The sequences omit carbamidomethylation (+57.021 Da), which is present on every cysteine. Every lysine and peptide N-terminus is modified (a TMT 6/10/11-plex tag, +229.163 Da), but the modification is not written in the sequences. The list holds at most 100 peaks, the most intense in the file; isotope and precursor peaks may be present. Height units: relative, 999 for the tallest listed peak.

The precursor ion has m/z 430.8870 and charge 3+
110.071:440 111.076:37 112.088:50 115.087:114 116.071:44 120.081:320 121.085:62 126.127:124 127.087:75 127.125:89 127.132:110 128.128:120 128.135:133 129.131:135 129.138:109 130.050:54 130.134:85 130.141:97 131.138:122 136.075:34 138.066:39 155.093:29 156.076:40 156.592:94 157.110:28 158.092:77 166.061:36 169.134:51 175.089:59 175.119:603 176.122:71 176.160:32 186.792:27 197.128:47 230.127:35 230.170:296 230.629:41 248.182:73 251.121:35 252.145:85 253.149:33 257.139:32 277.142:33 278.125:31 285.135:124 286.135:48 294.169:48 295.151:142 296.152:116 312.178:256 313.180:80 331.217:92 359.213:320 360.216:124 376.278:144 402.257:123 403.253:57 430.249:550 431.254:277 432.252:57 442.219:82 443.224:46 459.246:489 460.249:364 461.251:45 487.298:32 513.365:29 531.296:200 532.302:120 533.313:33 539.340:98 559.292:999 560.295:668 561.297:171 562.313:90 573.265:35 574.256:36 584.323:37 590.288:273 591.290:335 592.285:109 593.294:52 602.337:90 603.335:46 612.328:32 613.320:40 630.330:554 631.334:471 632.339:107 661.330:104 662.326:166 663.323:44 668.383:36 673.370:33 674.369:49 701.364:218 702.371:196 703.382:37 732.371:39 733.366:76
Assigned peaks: b3 (559.292), b3 iso1 (560.295), y1 (175.119), b4 (630.330), y3 (459.246), b4 iso1 (631.334), imm. H (110.071), imm. F (120.081), b1 (359.213), intact tag (230.170), y4 (590.288), y2 (312.178), b5 (701.364), a3 (531.296), b5 iso1 (702.371), b3 iso2 (561.297), y2-NH3 (295.151), tag reporter (129.131), tag reporter (128.135), b1 iso1 (360.216), tag reporter (126.127), internal-FH (285.135), a2 (402.257), tag reporter (131.138), a3 iso1 (532.302), tag reporter (128.128), tag reporter (127.132), tag reporter (129.138), b4 iso2 (632.339), y5 (661.330), tag reporter (130.141), y2++ (156.592), a1 (331.217), a4 (602.337), tag reporter (127.125), tag reporter (130.134), y3-NH3 (442.219), y2 iso1 (313.180), y1-NH3 (158.092), y1 iso1 (176.122), imm. F iso1 (121.085), imm. R-NH3 (112.088), internal-FH iso1 (286.135), y2-H2O (294.169), a4 iso1 (603.335), y3-NH3 iso1 (443.224), imm. H iso1 (111.076), y4-NH3 (573.265), y3++ (230.127), a5 (673.370), internal-FH-CO (257.139), y1-H2O (157.110)
Candidate: EAEAAMFHR (0.99)
PTMs: only the fixed ones
Molecular formula: C53[13C]4H88N15[15N]O16S
Calculated mass: 1289.6389 Da
Explained intensity: 70%
Bond coverage: 7 of 8
From protein: Isoform M1 of Pyruvate kinase PKM (PKM, P14618-2)
Location: 384-392
Taxon: Homo sapiens

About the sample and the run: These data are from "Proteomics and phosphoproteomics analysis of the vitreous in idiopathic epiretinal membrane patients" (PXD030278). Sampled organism(s): Homo sapiens. Recorded for this sample: material: vitreous humor. The protein sample was treated with trypsin for digestion. The instrument in this experiment was Orbitrap Exploris 480; ions were fragmented by HCD.